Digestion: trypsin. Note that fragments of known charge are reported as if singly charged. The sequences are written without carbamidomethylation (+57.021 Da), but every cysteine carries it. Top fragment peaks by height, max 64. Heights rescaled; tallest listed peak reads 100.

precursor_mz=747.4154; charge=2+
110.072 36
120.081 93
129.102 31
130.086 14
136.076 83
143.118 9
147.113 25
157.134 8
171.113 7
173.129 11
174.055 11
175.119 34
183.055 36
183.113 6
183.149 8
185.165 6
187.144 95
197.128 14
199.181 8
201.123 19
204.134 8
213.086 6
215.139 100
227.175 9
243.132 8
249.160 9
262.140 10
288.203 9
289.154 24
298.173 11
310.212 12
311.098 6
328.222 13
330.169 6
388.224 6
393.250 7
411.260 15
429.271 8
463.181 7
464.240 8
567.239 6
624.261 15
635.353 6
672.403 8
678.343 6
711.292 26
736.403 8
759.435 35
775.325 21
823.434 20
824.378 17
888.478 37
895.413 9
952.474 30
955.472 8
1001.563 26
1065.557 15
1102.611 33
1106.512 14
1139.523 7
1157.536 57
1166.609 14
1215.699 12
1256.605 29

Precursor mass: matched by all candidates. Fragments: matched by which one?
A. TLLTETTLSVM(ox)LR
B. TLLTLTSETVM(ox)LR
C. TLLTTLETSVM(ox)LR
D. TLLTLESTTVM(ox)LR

Result: D, TLLTLESTTVM(ox)LR. Count the b and y ions that match: 7 for A, 9 for B, 7 for C and 11 for D.

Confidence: almost certain, 99%
Peaks accounted for: 175.119 (y1+), 288.203 (y2+), 635.353 (y5+), 736.403 (y6+), 823.434 (y7+), 952.474 (y8+), 1065.557 (y9+), 1166.609 (y10+), 215.139 (b2+), 328.222 (b3+), 429.271 (b4+), 672.403 (y6-CH4SO+), 759.435 (y7-CH4SO+), 888.478 (y8-CH4SO+), 1001.563 (y9-CH4SO+), 1102.611 (y10-CH4SO+), 1215.699 (y11-CH4SO+), 197.128 (b2-H2O+), 310.212 (b3-H2O+), 411.260 (b4-H2O+), 187.144 (a2+)